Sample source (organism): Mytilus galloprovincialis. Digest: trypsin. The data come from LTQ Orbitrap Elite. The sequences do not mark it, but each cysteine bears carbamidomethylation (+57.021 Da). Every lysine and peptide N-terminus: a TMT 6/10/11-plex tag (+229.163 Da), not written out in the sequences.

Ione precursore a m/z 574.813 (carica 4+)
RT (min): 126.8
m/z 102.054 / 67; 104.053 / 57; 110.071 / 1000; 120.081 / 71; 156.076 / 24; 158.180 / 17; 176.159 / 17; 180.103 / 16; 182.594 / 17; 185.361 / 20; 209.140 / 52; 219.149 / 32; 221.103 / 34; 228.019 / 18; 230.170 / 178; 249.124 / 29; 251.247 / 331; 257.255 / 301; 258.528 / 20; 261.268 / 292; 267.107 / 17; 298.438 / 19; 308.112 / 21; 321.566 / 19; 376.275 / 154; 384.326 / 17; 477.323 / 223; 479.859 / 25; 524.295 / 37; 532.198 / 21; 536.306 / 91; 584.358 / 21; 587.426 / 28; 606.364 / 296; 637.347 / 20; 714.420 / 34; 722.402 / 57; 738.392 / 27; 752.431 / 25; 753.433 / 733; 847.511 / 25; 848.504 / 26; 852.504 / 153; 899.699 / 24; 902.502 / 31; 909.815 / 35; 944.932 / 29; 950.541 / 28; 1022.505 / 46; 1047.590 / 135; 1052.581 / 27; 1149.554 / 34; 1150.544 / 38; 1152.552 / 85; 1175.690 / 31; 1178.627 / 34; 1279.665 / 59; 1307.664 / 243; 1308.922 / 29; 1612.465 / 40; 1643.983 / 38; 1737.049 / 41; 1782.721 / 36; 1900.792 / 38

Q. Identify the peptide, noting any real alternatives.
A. KMEAEMEHVFETK 0.99

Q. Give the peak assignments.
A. y1 at 376.275 | y2 at 477.323 | y3 at 606.364 | y4 at 753.433 | y5 at 852.504 | b1 at 587.426 | b3 at 847.511 | b5 at 1047.590 | b5 2+ at 524.295 | b6 at 1178.627 | b7 at 1307.664 | int EH at 267.107 | imm. E at 102.054 | imm. M at 104.053 | imm. H at 110.071 | imm. F at 120.081 | cleaved tag at 230.170

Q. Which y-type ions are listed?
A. y1, y2, y3, y4 and y5.

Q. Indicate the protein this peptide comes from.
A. Septin 7 (MGAL_10B012631, A0A8B6EAT0), residues 496 to 508.